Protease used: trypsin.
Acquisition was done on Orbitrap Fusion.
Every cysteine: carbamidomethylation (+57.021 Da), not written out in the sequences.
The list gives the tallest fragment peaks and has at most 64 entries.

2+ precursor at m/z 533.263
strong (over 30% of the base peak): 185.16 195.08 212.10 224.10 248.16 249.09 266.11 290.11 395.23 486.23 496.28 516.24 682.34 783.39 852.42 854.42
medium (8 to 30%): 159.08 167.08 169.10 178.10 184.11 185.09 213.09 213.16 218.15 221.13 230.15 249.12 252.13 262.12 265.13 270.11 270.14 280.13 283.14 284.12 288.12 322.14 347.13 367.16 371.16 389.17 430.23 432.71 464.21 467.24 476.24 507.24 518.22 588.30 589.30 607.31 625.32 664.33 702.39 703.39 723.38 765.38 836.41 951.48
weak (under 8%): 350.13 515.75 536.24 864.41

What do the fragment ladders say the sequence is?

Precursor m/z = 533.263, charge = 2+, neutral mass = 1064.511 Da.

y series, read from the C-terminus, starting from water plus a proton (19.018):
y2 248.16: +229.14 = a mass that would fit K + T
y3 395.23: +147.07 = F
y4 496.28: +101.05 = T
y5 625.32: +129.04 = E
y6 682.34: +57.02 = G
y7 783.39: +101.05 = T
y8 854.42: +71.03 = A
y9 951.48: +97.06 = P
Step from the last y ion to MH+: 114.04 = N

b ions in order from the N-terminus, measured from a proton (1.007):
b2 212.10: +211.09 = a mass that would fit N + P
b3 283.14: +71.04 = A

So far the sequence reads NPATGETF[gap 229.14], with masses in place of the unread parts.

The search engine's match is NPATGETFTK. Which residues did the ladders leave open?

TK accounts for the 229.14 gap (calc. 229.143).
Total: 1064.514 Da calculated, 1064.511 Da from the precursor.

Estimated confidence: 99%
Peak assignments: 248.16 y2 | 395.23 y3 | 496.28 y4 | 625.32 y5 | 682.34 y6 | 783.39 y7 | 854.42 y8 | 951.48 y9 | 476.24 y9^2 | 212.10 b2 | 283.14 b3 | 230.15 y2-H2O | 607.31 y5-H2O | 664.33 y6-H2O | 765.38 y7-H2O | 836.41 y8-H2O | 467.24 y9-H2O^2 | 195.08 b2-NH3 | 265.13 b3-H2O | 266.11 b3-NH3 | 367.16 b4-NH3 | 184.11 a2 | 159.08 int TG | 169.10 int PA | 221.13 int TF-CO | 249.12 int TF | 252.13 int PAT-H2O | 270.11 int TGE-H2O | 270.14 int PAT | 288.12 int TGE | 389.17 int TGET